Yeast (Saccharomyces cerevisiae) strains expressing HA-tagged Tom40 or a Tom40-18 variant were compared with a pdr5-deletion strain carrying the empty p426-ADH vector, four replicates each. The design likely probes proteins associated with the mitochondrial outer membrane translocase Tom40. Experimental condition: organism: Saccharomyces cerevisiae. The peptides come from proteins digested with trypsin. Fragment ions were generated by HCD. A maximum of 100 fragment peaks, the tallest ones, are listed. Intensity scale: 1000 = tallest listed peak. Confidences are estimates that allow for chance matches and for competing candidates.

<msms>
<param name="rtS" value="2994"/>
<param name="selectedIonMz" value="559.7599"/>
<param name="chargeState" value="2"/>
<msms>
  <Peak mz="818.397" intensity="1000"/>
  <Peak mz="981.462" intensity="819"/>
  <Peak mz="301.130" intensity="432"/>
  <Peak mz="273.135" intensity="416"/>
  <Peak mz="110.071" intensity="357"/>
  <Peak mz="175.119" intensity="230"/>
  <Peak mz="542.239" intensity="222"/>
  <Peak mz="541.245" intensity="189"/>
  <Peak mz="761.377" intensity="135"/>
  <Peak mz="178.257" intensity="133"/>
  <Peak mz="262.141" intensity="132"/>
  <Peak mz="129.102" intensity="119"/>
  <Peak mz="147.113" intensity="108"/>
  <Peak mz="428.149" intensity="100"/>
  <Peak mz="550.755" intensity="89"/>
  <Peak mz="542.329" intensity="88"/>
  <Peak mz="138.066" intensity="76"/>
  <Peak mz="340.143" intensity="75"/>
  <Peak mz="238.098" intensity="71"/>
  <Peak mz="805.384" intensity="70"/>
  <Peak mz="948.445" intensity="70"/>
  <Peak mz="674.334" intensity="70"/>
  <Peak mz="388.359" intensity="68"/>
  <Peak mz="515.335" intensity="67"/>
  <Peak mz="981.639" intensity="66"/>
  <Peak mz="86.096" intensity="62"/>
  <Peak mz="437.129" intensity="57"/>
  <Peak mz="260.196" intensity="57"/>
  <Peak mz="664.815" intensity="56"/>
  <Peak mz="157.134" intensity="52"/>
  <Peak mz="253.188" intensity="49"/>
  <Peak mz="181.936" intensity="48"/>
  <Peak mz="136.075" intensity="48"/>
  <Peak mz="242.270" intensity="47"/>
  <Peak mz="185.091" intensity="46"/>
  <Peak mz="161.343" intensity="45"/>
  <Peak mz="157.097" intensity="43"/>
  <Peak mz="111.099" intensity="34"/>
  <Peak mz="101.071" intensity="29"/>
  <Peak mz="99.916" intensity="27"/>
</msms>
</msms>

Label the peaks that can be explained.
818.397 (y7) | 981.462 (y8) | 301.130 (b2) | 273.135 (a2) | 110.071 (imm. H) | 175.119 (y1) | 761.377 (y6) | 550.755 (precursor-H2O²⁺) | 340.143 (b3-H2O) | 674.334 (y5) | 136.075 (imm. Y) | 101.071 (imm. Q)

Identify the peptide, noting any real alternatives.
  HYGSWQGQR: very high, 99%